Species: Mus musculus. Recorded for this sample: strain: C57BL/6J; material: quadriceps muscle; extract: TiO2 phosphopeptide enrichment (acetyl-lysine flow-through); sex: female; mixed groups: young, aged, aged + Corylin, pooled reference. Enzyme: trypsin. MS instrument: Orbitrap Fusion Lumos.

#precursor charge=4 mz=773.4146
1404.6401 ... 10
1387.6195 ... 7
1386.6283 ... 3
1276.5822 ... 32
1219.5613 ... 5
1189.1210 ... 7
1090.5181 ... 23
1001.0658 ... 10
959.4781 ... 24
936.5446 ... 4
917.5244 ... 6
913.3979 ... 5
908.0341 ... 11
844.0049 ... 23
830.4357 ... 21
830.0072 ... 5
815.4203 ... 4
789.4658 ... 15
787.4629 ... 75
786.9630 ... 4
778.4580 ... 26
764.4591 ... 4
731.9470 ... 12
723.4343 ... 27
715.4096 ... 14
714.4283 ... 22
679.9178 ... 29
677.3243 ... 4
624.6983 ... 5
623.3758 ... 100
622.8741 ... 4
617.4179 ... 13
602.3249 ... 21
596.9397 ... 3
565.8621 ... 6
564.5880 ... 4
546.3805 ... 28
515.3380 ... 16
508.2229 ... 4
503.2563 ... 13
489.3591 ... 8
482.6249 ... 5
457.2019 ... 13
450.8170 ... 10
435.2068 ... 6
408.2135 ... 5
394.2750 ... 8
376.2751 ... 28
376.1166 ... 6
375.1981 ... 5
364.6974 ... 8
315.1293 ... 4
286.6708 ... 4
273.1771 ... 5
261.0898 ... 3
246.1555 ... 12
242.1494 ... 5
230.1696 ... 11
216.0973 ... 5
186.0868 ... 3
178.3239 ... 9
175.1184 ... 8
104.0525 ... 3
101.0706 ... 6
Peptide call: [TMT6plex]-K[Lactyl]K[TMT6plex]LETDISQIQGEMEDIVQEAR - weak, 55%
Fragment annotation:
1404.6401 ... 10 (y12)
1387.6195 ... 7 (y12-NH3)
1386.6283 ... 3 (y12-H2O)
1276.5822 ... 32 (y11)
1219.5613 ... 5 (y10)
1189.1210 ... 7 (unknown)
1090.5181 ... 23 (y9)
1001.0658 ... 10 (b13 2+)
959.4781 ... 24 (y8)
936.5446 ... 4 (b12 2+)
917.5244 ... 6 (unknown)
913.3979 ... 5 (unknown)
908.0341 ... 11 (b11 2+)
844.0049 ... 23 (b10 2+)
830.4357 ... 21 (y7)
830.0072 ... 5 (unknown)
815.4203 ... 4 (unknown)
789.4658 ... 15 (unknown)
787.4629 ... 75 (b9 2+)
786.9630 ... 4 (unknown)
778.4580 ... 26 (b9-H2O 2+)
764.4591 ... 4 (unknown)
731.9470 ... 12 (unknown)
723.4343 ... 27 (b8 2+)
715.4096 ... 14 (y6)
714.4283 ... 22 (b8-H2O 2+)
679.9178 ... 29 (b7 2+)
677.3243 ... 4 (unknown)
624.6983 ... 5 (b12 3+)
623.3758 ... 100 (b6 2+)
622.8741 ... 4 (unknown)
617.4179 ... 13 (unknown)
602.3249 ... 21 (y5)
596.9397 ... 3 (unknown)
565.8621 ... 6 (b5 2+)
564.5880 ... 4 (unknown)
546.3805 ... 28 (unknown)
515.3380 ... 16 (b4 2+)
508.2229 ... 4 (unknown)
503.2563 ... 13 (y4)
489.3591 ... 8 (unknown)
482.6249 ... 5 (b8 3+)
457.2019 ... 13 (unknown)
450.8170 ... 10 (b3 2+)
435.2068 ... 6 (unknown)
408.2135 ... 5 (unknown)
394.2750 ... 8 (b2 2+)
376.2751 ... 28 (unknown)
376.1166 ... 6 (internal MED)
375.1981 ... 5 (y3)
364.6974 ... 8 (unknown)
315.1293 ... 4 (internal QGE)
286.6708 ... 4 (unknown)
273.1771 ... 5 (unknown)
261.0898 ... 3 (internal EM)
246.1555 ... 12 (y2)
242.1494 ... 5 (internal QI)
230.1696 ... 11 (intact tag)
216.0973 ... 5 (internal SQ)
186.0868 ... 3 (internal QG)
178.3239 ... 9 (unknown)
175.1184 ... 8 (y1)
104.0525 ... 3 (immonium M)
101.0706 ... 6 (immonium Q)